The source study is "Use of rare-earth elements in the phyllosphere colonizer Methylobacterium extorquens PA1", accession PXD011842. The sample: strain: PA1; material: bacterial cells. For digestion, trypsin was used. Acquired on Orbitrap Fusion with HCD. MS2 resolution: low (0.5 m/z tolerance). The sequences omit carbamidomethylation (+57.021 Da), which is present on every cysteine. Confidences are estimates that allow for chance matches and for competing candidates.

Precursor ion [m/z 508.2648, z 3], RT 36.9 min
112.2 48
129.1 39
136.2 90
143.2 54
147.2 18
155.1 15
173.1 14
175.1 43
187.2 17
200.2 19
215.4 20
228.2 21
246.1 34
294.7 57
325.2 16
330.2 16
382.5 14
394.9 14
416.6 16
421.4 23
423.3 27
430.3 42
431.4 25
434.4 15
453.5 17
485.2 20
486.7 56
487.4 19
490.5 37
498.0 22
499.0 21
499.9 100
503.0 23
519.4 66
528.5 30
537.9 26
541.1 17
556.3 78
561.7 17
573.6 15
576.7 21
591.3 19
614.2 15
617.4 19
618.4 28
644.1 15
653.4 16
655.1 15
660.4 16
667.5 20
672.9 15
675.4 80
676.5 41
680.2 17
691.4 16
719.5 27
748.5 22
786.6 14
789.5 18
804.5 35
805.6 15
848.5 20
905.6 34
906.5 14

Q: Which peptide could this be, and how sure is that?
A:
1. TRVQAYEGVCIAR (confident)

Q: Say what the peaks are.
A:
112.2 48 ?
129.1 39 ?
136.2 90 imm. Y
143.2 54 ?
147.2 18 ?
155.1 15 ?
173.1 14 ?
175.1 43 y1+
187.2 17 ?
200.2 19 ?
215.4 20 ?
228.2 21 y2-H2O+
246.1 34 y2+
294.7 57 ?
325.2 16 ?
330.2 16 ?
382.5 14 ?
394.9 14 ?
416.6 16 ?
421.4 23 ?
423.3 27 ?
430.3 42 ?
431.4 25 ?
434.4 15 ?
453.5 17 b8++
485.2 20 b4+
486.7 56 ?
487.4 19 ?
490.5 37 ?
498.0 22 ?
499.0 21 ?
499.9 100 ?
503.0 23 b9++
519.4 66 y4+
528.5 30 ?
537.9 26 ?
541.1 17 ?
556.3 78 b5+
561.7 17 ?
573.6 15 ?
576.7 21 ?
591.3 19 ?
614.2 15 ?
617.4 19 ?
618.4 28 y5+
644.1 15 ?
653.4 16 ?
655.1 15 ?
660.4 16 ?
667.5 20 ?
672.9 15 ?
675.4 80 y6+
676.5 41 y6+ isotope
680.2 17 ?
691.4 16 ?
719.5 27 b6+
748.5 22 ?
786.6 14 ?
789.5 18 ?
804.5 35 y7+
805.6 15 y7+ isotope
848.5 20 b7+
905.6 34 b8+
906.5 14 b8+ isotope

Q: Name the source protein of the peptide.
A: Large ribosomal subunit protein bL19 (rplS, A9W963), residues 40 to 52.

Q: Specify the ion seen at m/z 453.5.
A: mz=453.5; ion=b8++; description=the first 8 residues (TRVQAYEG), charge 2+